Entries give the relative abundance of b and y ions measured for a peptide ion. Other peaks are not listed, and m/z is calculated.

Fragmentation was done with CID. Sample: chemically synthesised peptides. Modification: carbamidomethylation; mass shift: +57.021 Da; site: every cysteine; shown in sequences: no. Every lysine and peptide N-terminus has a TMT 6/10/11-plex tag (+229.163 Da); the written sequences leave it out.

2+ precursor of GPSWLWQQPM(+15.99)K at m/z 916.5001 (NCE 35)
287.192 3 [b_1]
376.276 25 [y_1]
471.276 8 [b_3]
523.311 2 [y_2]
620.364 53 [y_3]
657.356 31 [b_4]
748.422 13 [y_4]
770.440 59 [b_5]
773.408 4 [y_10++]
876.481 33 [y_5]
956.519 33 [b_6]
1062.560 26 [y_6]
1084.578 46 [b_7]
1175.644 13 [y_7]
1212.636 100 [b_8]
1361.724 4 [y_8]
1456.724 6 [b_10]
1545.809 5 [y_10]

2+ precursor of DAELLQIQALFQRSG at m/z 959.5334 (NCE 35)
319.172 3 [y_3]
345.197 29 [b_1]
389.714 2 [y_7++]
416.234 22 [b_2]
447.231 8 [y_4]
545.277 99 [b_3]
594.299 30 [y_5]
630.857 15 [y_11++]
658.361 95 [b_4]
707.383 22 [y_6]
771.445 77 [b_5]
778.421 41 [y_7]
878.501 54 [b_13++]
899.504 100 [b_6]
906.479 62 [y_8]
922.017 10 [b_14++]
1012.588 56 [b_7]
1019.563 67 [y_9]
1140.646 40 [b_8]
1147.622 92 [y_10]
1211.683 37 [b_9]
1260.706 73 [y_11]
1324.767 29 [b_10]
1373.790 58 [y_12]
1471.836 9 [b_11]
1502.833 19 [y_13]
1573.870 47 [y_14]
1599.894 4 [b_12]

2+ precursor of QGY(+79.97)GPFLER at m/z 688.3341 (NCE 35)
304.162 30 [y_2]
331.187 2 [y_5++]
358.229 57 [b_1]
359.698 2 [y_6++]
415.250 11 [b_2]
417.246 53 [y_3]
564.314 4 [y_4]
658.280 37 [b_3]
661.367 24 [y_5]
715.301 40 [b_4]
718.388 26 [y_6]
812.354 5 [b_5]
959.423 100 [b_6]
961.418 27 [y_7]
1018.439 88 [y_8]
1072.507 57 [b_7]
1201.549 86 [b_8]

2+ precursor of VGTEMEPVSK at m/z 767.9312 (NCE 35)
329.239 13 [b_1]
376.276 11 [y_1]
386.260 7 [b_2]
463.308 26 [y_2]
487.308 9 [b_3]
562.376 3 [y_3]
616.350 35 [b_4]
659.429 100 [y_4]
747.391 21 [b_5]
788.472 11 [y_5]
876.433 70 [b_6]
919.512 27 [y_6]
973.486 5 [b_7]
1048.555 9 [y_7]
1072.555 13 [b_8]
1149.602 5 [y_8]
1159.587 5 [b_9]
1206.624 30 [y_9]

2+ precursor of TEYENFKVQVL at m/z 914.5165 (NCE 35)
331.218 2 [b_1]
460.260 6 [b_2]
623.324 3 [b_3]
685.871 20 [b_7++]
735.406 19 [b_8++]
749.411 1 [y_10++]
752.366 8 [b_4]
799.435 100 [b_9++]
815.555 5 [y_5]
848.969 66 [b_10++]
866.409 5 [b_5]
962.624 3 [y_6]
1013.478 4 [b_6]
1076.667 6 [y_7]
1205.709 3 [y_8]
1368.772 6 [y_9]
1370.736 2 [b_7]
1469.804 2 [b_8]
1497.815 3 [y_10]

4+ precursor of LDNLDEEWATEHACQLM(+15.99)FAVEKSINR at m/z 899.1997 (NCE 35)
423.772 8 [y_5++]
458.281 17 [b_2]
573.346 8 [y_8++]
646.880 8 [y_9++]
683.691 33 [y_15+++]
685.408 8 [b_4]
760.387 17 [y_17+++]
800.435 42 [b_5]
841.897 50 [b_12++]
846.093 25 [y_19+++]
846.536 42 [y_5]
877.415 58 [b_13++]
889.107 25 [y_20+++]
920.984 42 [y_13++]
929.478 25 [b_6]
932.121 25 [y_21+++]
956.503 58 [y_14++]
957.430 17 [b_14++]
975.578 8 [y_6]
1021.460 17 [b_15++]
1025.032 50 [y_15++]
1046.172 25 [y_24+++]
1058.520 100 [b_7]
1078.002 17 [b_16++]
1084.515 8 [y_25+++]
1089.553 25 [y_16++]
1140.077 50 [y_17++]
1175.596 25 [y_18++]
1244.600 17 [b_8]
1268.635 17 [y_19++]
1315.637 17 [b_9]
1545.727 25 [b_11]